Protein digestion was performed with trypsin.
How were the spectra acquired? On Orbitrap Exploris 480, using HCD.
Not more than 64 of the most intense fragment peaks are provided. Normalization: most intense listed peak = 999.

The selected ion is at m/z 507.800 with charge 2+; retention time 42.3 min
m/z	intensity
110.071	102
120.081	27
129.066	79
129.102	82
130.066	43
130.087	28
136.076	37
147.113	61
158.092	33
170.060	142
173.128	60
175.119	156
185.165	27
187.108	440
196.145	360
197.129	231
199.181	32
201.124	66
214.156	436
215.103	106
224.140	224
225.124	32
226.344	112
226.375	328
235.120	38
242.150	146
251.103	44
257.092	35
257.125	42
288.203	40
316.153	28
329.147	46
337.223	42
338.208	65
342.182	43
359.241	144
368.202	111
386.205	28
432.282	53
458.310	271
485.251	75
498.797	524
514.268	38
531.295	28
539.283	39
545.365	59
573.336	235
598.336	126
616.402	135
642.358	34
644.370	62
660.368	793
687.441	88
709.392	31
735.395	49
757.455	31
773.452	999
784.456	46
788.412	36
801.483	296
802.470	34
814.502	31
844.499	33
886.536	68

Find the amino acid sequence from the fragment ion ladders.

Precursor m/z = 507.800, charge = 2+, neutral mass = 1013.585 Da.

The y series goes from the C-terminus, and its starting value is water plus a proton (19.018):
y1 175.119: +156.101 = R
y2 288.203: +113.084 = L/I
y3 359.241: +71.038 = A
y4 458.310: +99.069 = V
y5 573.336: +115.026 = D
y6 660.368: +87.032 = S
y7 773.452: +113.084 = L/I
y8 886.536: +113.084 = L/I
What remains between the final y ion and the whole peptide (MH+)? 128.06 = Q

The matched peptide reads QILSDVAIR and has a calculated mass of 1013.587 Da. The steps do not tell L from I, so the letters chosen there are not shown by the ladders.

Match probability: 99%
Peak labels:
- 773.452: y7
- 660.368: y6
- 498.797: p-18^2
- 187.108: internal DV-28
- 214.156: a2
- 458.310: y4
- 573.336: y5
- 224.140: b2-18
- 175.119: y1
- 242.150: b2
- 359.241: y3
- 215.103: internal DV
- 886.536: y8
- 201.124: internal LS
- 338.208: b3-17
- 173.128: internal LS-28
- 337.223: b3-18
- 288.203: y2
- 539.283: b5-18
- 642.358: y6-18
- 158.092: y1-17
- 225.124: b2-17
- 709.392: b7-18
- 316.153: internal LSD